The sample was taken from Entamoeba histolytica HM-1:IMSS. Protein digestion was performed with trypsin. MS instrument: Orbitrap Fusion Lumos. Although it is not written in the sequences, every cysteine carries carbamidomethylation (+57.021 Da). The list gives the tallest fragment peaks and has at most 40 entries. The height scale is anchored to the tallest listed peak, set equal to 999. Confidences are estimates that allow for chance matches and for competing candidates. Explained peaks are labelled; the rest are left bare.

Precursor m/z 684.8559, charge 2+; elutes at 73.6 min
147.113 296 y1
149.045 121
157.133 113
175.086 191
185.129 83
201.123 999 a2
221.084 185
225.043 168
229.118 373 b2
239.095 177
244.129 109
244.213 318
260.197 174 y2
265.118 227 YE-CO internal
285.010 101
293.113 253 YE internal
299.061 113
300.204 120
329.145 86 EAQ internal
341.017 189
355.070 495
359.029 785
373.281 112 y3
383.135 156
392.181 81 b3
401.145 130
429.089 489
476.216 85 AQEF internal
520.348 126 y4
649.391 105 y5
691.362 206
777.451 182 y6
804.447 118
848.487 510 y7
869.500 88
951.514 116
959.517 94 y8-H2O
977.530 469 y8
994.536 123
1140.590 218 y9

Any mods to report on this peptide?
No.

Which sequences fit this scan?
DLYEAQEFILK - 99%